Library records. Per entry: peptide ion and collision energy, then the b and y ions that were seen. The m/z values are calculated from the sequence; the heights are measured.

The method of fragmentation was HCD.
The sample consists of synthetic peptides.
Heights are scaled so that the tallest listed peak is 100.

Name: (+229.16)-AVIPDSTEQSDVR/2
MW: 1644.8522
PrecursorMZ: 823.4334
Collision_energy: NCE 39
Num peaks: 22
175.119 22 y_1
274.187 100 y_2
301.207 54 b_1
389.214 3 y_3
400.276 85 b_2
476.246 2 y_4
513.360 48 b_3
604.305 9 y_5
725.440 11 b_5
733.348 2 y_6
812.472 3 b_6
834.395 1 y_7
913.519 2 b_7
921.427 27 y_8
1036.454 3 y_9
1042.562 3 b_8
1133.507 28 y_10
1170.620 1 b_9
1246.591 6 y_11
1345.659 5 y_12
1372.679 4 b_11
1471.748 2 b_12

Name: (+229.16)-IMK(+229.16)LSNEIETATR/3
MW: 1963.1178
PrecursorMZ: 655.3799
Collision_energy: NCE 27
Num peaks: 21
175.119 45 y_1
276.167 4 y_2
343.254 27 b_1
416.280 22 b_3^2+
448.251 58 y_4
472.822 32 b_4^2+
516.338 34 b_5^2+
573.359 20 b_6^2+
577.294 14 y_5
637.881 100 b_7^2+
690.378 30 y_6
694.423 42 b_8^2+
745.922 10 y_11^2+
758.944 91 b_9^2+
809.468 25 b_10^2+
811.443 47 y_12^2+
819.421 9 y_7
844.987 28 b_11^2+
895.510 34 b_12^2+
933.464 7 y_8
1020.496 8 y_9

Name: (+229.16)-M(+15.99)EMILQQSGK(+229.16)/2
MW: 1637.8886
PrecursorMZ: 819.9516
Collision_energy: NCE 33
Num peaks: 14
376.276 38 y_1
377.206 25 b_1
433.297 62 y_2
506.248 25 b_2
520.329 88 y_3
637.289 25 b_3
648.388 75 y_4
750.373 38 b_4
776.446 75 y_5
863.457 12 b_5
889.530 100 y_6
1002.615 25 y_7
1133.655 25 y_8
1262.698 25 y_9

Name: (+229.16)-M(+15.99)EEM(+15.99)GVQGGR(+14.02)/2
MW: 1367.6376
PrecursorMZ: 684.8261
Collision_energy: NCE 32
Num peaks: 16
189.135 100 y_1
246.156 12 y_2
303.178 37 y_3
377.206 89 b_1
431.236 43 y_4
506.248 47 b_2
587.326 72 y_6
635.291 84 b_3
734.361 38 y_7
782.326 14 b_4
839.348 17 b_5
863.404 44 y_8
938.416 52 b_6
992.447 38 y_9
1066.475 27 b_7
1180.518 20 b_9

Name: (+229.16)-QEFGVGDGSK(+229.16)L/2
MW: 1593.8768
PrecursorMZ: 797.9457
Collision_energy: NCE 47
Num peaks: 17
358.229 100 b_1
487.271 91 b_2
489.360 16 y_2
576.392 7 y_3
633.413 35 y_4
634.340 25 b_3
691.361 41 b_4
748.440 4 y_5
790.430 7 b_5
805.462 10 y_6
847.451 3 b_6
904.530 2 y_7
961.552 4 y_8
962.478 9 b_7
1019.500 1 b_8
1106.532 2 b_9
1108.620 3 y_9

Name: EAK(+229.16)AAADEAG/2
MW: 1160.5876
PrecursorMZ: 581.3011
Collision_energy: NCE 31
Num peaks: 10
147.076 33 y_2
350.713 26 b_5^2+
443.745 28 b_7^2+
508.267 100 b_8^2+
543.785 35 b_9^2+
558.345 60 b_3
629.382 38 b_4
700.419 93 b_5
771.456 68 b_6
886.483 59 b_7

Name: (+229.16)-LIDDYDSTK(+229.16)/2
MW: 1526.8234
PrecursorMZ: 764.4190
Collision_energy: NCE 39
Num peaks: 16
343.254 100 b_1
376.276 43 y_1
456.338 26 b_2
477.323 18 y_2
564.355 63 y_3
571.365 42 b_3
679.382 10 y_4
686.392 44 b_4
842.446 17 y_5
849.456 4 b_5
957.473 11 y_6
964.482 18 b_6
1051.515 3 b_7
1072.500 8 y_7
1152.562 1 b_8
1185.584 6 y_8

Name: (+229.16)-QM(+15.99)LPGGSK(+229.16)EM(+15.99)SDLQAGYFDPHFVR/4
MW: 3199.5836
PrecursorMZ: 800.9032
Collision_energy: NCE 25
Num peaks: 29
175.119 11 y_1
328.187 89 y_5^2+
385.701 11 y_6^2+
421.256 11 y_3
459.235 22 y_7^2+
540.767 22 y_8^2+
569.277 33 y_9^2+
604.796 33 y_10^2+
618.348 33 b_3
637.371 22 b_8^2+
655.367 89 y_5
701.892 22 b_9^2+
770.394 44 y_6
775.410 33 b_10^2+
818.926 11 b_11^2+
876.439 100 b_12^2+
917.463 78 y_7
932.981 78 b_13^2+
997.010 56 b_14^2+
1009.498 11 b_23^3+
1032.529 33 b_15^2+
1061.040 78 b_16^2+
1080.526 33 y_8
1137.548 89 y_9
1142.571 33 b_17^2+
1143.065 22 y_17^2+
1208.585 67 y_10
1273.619 44 b_19^2+
1336.643 11 y_11

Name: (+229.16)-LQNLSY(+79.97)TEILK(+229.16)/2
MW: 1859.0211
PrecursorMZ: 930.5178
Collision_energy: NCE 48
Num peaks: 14
343.254 100 b_1
376.276 83 y_1
471.313 68 b_2
489.360 44 y_2
585.356 63 b_3
602.444 14 y_3
698.440 26 b_4
731.486 6 y_4
785.472 19 b_5
832.534 6 y_5
1028.502 2 b_6
1129.549 2 b_7
1162.596 1 y_7
1258.592 3 b_8

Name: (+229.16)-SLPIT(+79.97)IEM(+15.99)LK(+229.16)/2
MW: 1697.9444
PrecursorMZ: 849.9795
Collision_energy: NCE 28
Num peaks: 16
317.202 23 b_1
376.276 31 y_1
430.286 100 b_2
489.360 10 y_2
635.340 6 y_8^2+
636.395 13 y_3
640.423 23 b_4
691.882 4 y_9^2+
765.438 25 y_4
821.437 5 b_5
878.522 28 y_5
934.521 3 b_6
1059.536 3 y_6
1063.564 7 b_7
1269.673 19 y_8
1323.683 2 b_9

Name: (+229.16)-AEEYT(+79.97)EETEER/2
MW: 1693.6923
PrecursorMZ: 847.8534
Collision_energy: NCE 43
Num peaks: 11
175.119 100 y_1
301.207 50 b_1
304.162 65 y_2
430.250 48 b_2
433.204 13 y_3
487.179 9 y_7^2+
534.252 31 y_4
559.292 66 b_3
663.294 14 y_5
722.356 18 b_4
792.337 11 y_6

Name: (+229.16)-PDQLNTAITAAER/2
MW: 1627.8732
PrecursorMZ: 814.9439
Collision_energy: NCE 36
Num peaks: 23
175.119 64 y_1
304.162 4 y_2
375.199 6 y_3
442.250 100 b_2
446.236 8 y_4
547.283 10 y_5
570.308 30 b_3
660.367 6 y_6
683.393 16 b_4
731.405 10 y_7
797.435 16 b_5
832.452 8 y_8
898.483 12 b_6
946.495 14 y_9
969.520 24 b_7
1059.579 10 y_10
1082.604 10 b_8
1183.652 4 b_9
1187.638 32 y_11
1254.689 2 b_10
1302.665 4 y_12
1325.726 2 b_11
1454.769 6 b_12